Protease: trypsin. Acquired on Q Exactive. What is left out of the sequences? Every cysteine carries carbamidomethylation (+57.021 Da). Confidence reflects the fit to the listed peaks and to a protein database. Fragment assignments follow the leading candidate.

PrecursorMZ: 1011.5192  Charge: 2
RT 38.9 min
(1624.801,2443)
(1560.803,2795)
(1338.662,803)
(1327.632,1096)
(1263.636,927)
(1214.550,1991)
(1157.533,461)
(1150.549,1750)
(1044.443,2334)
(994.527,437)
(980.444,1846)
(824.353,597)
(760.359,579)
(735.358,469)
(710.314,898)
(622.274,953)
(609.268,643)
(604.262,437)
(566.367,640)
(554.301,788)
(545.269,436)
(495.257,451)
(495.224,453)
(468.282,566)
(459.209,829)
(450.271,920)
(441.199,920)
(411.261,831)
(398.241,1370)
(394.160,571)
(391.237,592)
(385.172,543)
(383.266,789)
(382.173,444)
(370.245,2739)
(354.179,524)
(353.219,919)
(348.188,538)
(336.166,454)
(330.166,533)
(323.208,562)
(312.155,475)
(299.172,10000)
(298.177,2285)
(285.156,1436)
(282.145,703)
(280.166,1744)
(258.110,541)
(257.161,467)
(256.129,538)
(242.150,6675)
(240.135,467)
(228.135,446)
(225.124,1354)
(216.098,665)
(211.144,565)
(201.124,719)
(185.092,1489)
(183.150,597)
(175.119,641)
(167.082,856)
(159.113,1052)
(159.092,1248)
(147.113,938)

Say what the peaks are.
147.113 y1, 348.188 y3, 495.224 y4, 609.268 y5, 710.314 y6, 824.353 y7, 1044.443 y9, 1157.533 y10, 1214.550 y11, 1327.632 y12, 1624.801 y15, 242.150 b2, 299.172 b3, 398.241 b4, 545.269 y5-CH4SO, 760.359 y7-CH4SO, 980.444 y9-CH4SO, 1150.549 y11-CH4SO, 1263.636 y12-CH4SO, 1560.803 y15-CH4SO, 225.124 b2-NH3, 282.145 b3-NH3, 370.245 a4, 167.082 internal PS-H2O, 185.092 internal PS, 201.124 internal SI, 216.098 internal NT, 228.135 internal GIG, 280.166 internal PSI-H2O, 285.156 internal QGV, 298.177 internal PSI, 411.261 internal PSII, 468.282 internal PSIIG

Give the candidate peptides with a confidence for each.
IQGVPSIIGIGYNTNM(ox)SNK (99%)